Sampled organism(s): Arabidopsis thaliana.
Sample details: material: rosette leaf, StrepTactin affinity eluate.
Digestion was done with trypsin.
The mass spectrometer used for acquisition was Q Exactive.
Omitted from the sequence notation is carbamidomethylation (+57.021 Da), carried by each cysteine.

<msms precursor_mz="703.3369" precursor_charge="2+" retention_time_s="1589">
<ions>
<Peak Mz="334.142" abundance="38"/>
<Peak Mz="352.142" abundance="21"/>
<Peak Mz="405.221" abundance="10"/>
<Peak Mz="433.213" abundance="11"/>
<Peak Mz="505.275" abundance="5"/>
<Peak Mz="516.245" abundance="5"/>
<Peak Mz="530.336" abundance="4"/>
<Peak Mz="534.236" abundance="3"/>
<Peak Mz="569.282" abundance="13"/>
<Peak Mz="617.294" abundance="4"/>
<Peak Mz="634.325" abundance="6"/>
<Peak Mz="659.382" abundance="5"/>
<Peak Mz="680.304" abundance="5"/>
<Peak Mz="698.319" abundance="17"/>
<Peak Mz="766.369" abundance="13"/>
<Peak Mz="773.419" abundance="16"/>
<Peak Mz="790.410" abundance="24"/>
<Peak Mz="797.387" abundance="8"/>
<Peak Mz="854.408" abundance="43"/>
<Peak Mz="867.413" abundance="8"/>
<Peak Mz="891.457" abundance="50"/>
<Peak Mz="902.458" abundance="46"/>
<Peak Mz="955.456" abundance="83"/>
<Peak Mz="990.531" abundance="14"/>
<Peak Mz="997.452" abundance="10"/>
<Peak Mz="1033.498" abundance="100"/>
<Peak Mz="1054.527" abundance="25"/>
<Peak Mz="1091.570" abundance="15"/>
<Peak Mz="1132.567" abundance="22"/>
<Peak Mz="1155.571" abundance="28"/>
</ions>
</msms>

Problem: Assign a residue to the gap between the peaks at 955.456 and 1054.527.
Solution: Delta = 99.071; match: valine (V) (residue mass 99.068).

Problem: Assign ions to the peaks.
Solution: y5 at 698.319, y6 +V at 797.387, y7 +G at 854.408, y8 +T at 955.456, y9 +V at 1054.527, y10 +T at 1155.571, y4-CH4SO at 505.275, y5-H2O at 680.304, y7-CH4SO at 790.410, y8-CH4SO at 891.457, y9-CH4SO at 990.531, y10-CH4SO at 1091.570, b3-H2O at 334.142, b4-H2O at 433.213

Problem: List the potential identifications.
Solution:
1) SYTVTGVEM[Oxidation]FQK [0.99]